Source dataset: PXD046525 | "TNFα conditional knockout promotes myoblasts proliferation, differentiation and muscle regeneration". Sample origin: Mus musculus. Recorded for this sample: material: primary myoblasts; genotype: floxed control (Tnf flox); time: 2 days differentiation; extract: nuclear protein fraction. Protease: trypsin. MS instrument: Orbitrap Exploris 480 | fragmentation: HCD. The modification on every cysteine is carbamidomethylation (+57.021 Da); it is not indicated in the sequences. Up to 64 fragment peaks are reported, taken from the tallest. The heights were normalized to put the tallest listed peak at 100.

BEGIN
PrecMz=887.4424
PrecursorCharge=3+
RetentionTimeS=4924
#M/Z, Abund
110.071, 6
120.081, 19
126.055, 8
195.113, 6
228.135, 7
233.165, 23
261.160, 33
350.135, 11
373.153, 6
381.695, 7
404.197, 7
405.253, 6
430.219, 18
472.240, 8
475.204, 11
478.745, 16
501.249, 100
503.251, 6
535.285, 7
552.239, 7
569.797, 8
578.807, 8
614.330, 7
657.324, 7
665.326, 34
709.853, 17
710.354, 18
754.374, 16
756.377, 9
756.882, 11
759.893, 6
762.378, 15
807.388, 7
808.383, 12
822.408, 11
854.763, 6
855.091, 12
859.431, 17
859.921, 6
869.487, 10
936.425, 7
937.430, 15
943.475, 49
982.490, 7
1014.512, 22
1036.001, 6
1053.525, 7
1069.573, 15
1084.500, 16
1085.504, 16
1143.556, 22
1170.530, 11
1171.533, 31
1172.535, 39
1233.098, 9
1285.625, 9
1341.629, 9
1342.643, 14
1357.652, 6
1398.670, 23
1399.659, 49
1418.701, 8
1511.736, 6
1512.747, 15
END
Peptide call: LDGHELPPPISFDVEAPTMLPPCK - 0.99
Precursor mass error: +1.0 ppm; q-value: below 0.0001; Protein match: Nuclear RNA export factor 1 (Nxf1, Q99JX7); Location: 350-373; Species: Mus musculus; Measured neutral mass: 2659.305 Da
Peak identities:
m/z 404.20: y3
m/z 501.25: y4
m/z 614.33: y5
m/z 943.48: y8
m/z 472.24: y8 2+
m/z 1014.51: y9
m/z 1143.56: y10
m/z 1357.65: y12
m/z 552.24: b5
m/z 665.33: b6
m/z 762.38: b7
m/z 381.70: b7 2+
m/z 859.43: b8
m/z 430.22: b8 2+
m/z 478.75: b9 2+
m/z 1069.57: b10
m/z 535.29: b10 2+
m/z 578.81: b11 2+
m/z 1418.70: b13
m/z 709.85: b13 2+
m/z 569.80: b11-H2O 2+
m/z 195.11: int(PP)
m/z 350.14: int(SFD)
m/z 405.25: int(LPPP)
m/z 657.32: int(PPISFD)
m/z 110.07: imm H
m/z 120.08: imm F
m/z 710.35: b13 2+ 13C